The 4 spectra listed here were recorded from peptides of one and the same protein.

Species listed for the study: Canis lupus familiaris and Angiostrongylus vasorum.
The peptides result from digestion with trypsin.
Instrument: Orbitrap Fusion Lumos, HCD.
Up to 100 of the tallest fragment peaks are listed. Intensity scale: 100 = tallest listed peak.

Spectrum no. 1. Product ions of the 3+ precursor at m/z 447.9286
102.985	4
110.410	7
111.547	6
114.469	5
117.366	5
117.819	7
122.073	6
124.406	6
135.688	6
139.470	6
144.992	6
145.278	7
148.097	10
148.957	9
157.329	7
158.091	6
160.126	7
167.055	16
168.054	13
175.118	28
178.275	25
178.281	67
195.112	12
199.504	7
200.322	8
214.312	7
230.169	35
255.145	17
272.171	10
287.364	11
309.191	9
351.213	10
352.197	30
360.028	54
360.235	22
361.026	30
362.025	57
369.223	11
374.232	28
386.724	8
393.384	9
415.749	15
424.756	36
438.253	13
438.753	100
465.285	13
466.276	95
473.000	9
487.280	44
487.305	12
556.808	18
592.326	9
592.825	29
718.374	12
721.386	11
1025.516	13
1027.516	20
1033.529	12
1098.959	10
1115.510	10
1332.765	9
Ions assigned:
175.118	y1 +R
272.171	y2 +P
369.223	y3 +P
466.276	y4 +P
374.232	b2(2+) +(tmt)-C(cam)K(tmt)
438.753	b3(2+) +E
487.280	b4(2+) +P
158.091	y1-NH3
255.145	y2-NH3
351.213	y3-H2O
352.197	y3-NH3
230.169	intact tag
Peptide call: (tmt)-C(cam)K(tmt)EPPPR
ID confidence: near certain, 99%

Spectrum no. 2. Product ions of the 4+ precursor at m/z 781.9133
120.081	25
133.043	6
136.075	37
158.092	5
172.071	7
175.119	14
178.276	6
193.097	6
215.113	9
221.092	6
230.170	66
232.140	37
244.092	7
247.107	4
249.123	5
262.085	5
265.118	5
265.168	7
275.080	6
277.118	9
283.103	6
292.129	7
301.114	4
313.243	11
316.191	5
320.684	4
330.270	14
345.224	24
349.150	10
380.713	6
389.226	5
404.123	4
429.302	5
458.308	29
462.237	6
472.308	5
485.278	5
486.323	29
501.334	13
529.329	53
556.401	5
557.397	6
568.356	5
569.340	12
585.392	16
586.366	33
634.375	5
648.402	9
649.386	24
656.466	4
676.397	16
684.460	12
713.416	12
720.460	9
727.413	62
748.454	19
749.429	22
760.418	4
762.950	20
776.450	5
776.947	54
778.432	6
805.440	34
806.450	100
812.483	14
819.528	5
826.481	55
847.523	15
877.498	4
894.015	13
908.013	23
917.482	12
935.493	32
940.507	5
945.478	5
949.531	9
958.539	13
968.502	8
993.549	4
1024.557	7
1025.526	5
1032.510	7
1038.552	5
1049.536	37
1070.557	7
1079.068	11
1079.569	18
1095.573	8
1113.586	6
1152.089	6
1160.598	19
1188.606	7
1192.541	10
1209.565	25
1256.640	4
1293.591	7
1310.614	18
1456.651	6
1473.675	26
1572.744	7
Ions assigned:
175.119	y1 +R
232.140	y2 +G
345.224	y3 +I
458.308	y4 +L
586.366	y5 +Q
749.429	y6 +Y
806.450	y7 +G
935.493	y8 +E
1049.536	y9 +N
1209.565	y10 +C(cam)
1310.614	y11 +T
1473.675	y12 +Y
1572.744	y13 +V
1079.068	y17(2+)
1160.598	y18(2+) +Y
172.071	b2 +GN
529.329	b3 +K(tmt)
265.168	b3(2+)
676.397	b4 +F
805.440	b5 +E
968.502	b6 +Y
1025.526	b7 +G
727.413	b9(2+) +AK(tmt)
485.278	b9(3+)
776.947	b10(2+) +V
826.481	b11(2+) +V
908.013	b12(2+) +Y
958.539	b13(2+) +T
1038.552	b14(2+) +C(cam)
1095.573	b15(2+) +N
1188.606	b17(2+) +EG
158.092	y1-NH3
215.113	y2-NH3
569.340	y5-NH3
917.482	y8-H2O
1032.510	y9-NH3
1192.541	y10-NH3
1293.591	y11-NH3
1456.651	y12-NH3
1070.557	y17-NH3(2+)
1152.089	y18-NH3(2+)
949.531	b13-H2O(2+)
501.334	a3
648.402	a4
940.507	a6
193.097	int(YG-CO)
221.092	int(YG)
244.092	int(NE)
247.107	int(YT-H2O)
249.123	int(FE-CO)
262.085	int(TC(cam))
265.118	int(YT)
275.080	int(C(cam)N)
277.118	int(FE)
283.103	int(NEG-H2O)
292.129	int(YQ)
301.114	int(NEG)
349.150	int(GYQ)
404.123	int(C(cam)NE)
429.302	int(AK(tmt))
462.237	int(GYQL)
472.308	int(NK(tmt))
486.323	int(GAK(tmt))
556.401	int(K(tmt)VV)
585.392	int(GAK(tmt)V)
634.375	int(K(tmt)FE)
649.386	int(YGAK(tmt))
120.081	F immonium
133.043	C(cam) immonium
136.075	Y immonium
230.170	intact tag
1079.569	y17(2+) M+1
Peptide call: GNK(tmt)FEYGAK(tmt)VVYTC(cam)NEGYQLIGR
ID confidence: near certain, 99%

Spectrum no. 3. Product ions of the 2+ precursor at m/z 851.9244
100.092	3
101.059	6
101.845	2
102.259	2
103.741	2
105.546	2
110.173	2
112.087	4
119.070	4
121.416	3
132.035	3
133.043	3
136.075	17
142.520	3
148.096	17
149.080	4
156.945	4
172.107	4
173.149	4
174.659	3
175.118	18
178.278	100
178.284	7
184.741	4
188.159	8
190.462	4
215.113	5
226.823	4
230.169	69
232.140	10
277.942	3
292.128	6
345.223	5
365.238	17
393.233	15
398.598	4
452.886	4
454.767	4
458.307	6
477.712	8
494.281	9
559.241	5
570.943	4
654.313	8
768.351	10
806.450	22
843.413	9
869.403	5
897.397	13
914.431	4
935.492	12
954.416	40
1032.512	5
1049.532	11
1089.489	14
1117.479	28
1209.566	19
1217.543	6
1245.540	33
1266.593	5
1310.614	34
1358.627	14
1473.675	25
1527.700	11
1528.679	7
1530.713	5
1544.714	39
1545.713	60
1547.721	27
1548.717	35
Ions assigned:
175.118	y1 +R
232.140	y2 +G
345.223	y3 +I
458.307	y4 +L
806.450	y7 +GYQ
935.492	y8 +E
1049.532	y9 +N
1209.566	y10 +C(cam)
1310.614	y11 +T
393.233	b1 +(tmt)-Y
494.281	b2 +T
654.313	b3 +C(cam)
768.351	b4 +N
897.397	b5 +E
954.416	b6 +G
1117.479	b7 +Y
1245.540	b8 +Q
1358.627	b9 +L
215.113	y2-NH3
1032.512	y9-NH3
365.238	a1
869.403	a5
1089.489	a7
1217.543	a8
843.413	precursor-NH3(2+)
112.087	R-NH3 immonium
133.043	C(cam) immonium
136.075	Y immonium
230.169	intact tag
Peptide call: (tmt)-YTC(cam)NEGYQLIGR
ID confidence: near certain, 99%

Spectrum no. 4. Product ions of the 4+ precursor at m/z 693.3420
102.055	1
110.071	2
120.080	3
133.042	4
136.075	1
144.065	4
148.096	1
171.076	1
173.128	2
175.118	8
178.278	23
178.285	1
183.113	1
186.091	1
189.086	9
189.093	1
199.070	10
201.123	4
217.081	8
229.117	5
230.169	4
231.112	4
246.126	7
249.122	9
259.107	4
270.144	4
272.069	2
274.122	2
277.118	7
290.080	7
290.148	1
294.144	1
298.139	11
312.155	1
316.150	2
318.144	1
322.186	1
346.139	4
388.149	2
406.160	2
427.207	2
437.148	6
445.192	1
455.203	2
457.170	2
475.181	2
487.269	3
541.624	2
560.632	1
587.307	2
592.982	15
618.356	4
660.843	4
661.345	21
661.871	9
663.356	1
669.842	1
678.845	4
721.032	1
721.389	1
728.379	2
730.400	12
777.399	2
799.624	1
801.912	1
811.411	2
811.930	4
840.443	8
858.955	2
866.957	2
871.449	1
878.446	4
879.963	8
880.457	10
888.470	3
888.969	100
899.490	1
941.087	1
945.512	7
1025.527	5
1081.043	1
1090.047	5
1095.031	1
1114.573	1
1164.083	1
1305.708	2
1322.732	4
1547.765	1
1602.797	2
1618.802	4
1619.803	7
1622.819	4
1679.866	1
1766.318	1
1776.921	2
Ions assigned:
175.118	y1 +R
322.186	y2 +F
663.356	y5 +NQV
777.399	y6 +N
878.446	y7 +T
618.356	y8(2+) +K(tmt)
1322.732	y9 +S
661.871	y9(2+)
730.400	y10(2+) +H
487.269	y10(3+)
811.930	y11(2+) +Y
541.624	y11(3+)
1679.866	y12 +G
840.443	y12(2+)
560.632	y12(3+)
1776.921	y13 +P
888.969	y13(2+)
592.982	y13(3+)
945.512	y14(2+) +I
1025.527	y15(2+) +C(cam)
1090.047	y16(2+) +E
217.081	b2 +DT
316.150	b3 +V
445.192	b4 +E
1305.708	y9-NH3
721.389	y10-H2O(2+)
879.963	y13-H2O(2+)
880.457	y13-NH3(2+)
1081.043	y16-H2O(2+)
199.070	b2-H2O
298.139	b3-H2O
189.086	a2
173.128	int(TV-CO)
183.113	int(TV-H2O)
201.123	int(TV)
229.117	int(VE)
246.126	int(C(cam)I-CO)
249.122	int(EF-CO)
259.107	int(EF-H2O)
272.069	int(EC(cam)-H2O)
274.122	int(C(cam)I)
277.118	int(EF)
290.080	int(EC(cam))
318.144	int(PGY)
388.149	int(EFE-H2O)
406.160	int(EFE)
437.148	int(FEC(cam))
455.203	int(PGYH)
899.490	int(PGYHSK(tmt))
102.055	E immonium
110.071	H immonium
120.080	F immonium
133.042	C(cam) immonium
136.075	Y immonium
230.169	intact tag
Peptide call: DTVEFEC(cam)IPGYHSK(tmt)TNNQVFR
ID confidence: near certain, 99%

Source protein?
Complement factor H (CFH, A0A8C0S2A6, Canis lupus).

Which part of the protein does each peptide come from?
CKEPPPR (21-27), GNKFEYGAKVVYTCNEGYQLIGR (101-123), YTCNEGYQLIGR (112-123), DTVEFECIPGYHSKTNNQVFR (1199-1219).

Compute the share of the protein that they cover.
Coverage 4% (51/1233 residues).